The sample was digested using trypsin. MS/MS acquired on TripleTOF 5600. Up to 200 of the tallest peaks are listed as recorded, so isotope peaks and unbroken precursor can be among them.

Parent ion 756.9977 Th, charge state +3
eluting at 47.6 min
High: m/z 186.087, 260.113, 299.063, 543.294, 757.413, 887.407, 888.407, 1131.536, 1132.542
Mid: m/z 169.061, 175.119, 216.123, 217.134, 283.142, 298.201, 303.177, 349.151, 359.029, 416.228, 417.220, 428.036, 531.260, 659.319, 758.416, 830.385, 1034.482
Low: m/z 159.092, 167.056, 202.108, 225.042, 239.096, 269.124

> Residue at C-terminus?
That is arginine (R).

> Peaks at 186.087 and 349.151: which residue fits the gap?
Gap 163.064: tyrosine (Y), residue mass 163.063.

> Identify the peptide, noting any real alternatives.
GQYFGGGQNDNPFGGNQNNQR - 99%

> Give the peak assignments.
169.061 = b2-NH3, 175.119 = y1, 186.087 = b2, 303.177 = y2, 349.151 = b3, 417.220 = y3, 531.260 = y4, 659.319 = y5, 830.385 = y7, 887.407 = y8, 888.407 = y8 iso1, 1034.482 = y9, 1131.536 = y10, 1132.542 = y10 iso1

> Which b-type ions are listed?
b2 and b3.

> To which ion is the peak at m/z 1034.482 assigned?
The identity of the m/z 1034.482 peak is y9: the last 9 residues (FGGNQNNQR), charge 1+.

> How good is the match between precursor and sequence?
m/z calculated: 756.9970. Resulting error: +0.9 ppm.

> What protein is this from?
Single-stranded DNA-binding protein A (ssbA, P37455), residues 124 to 144.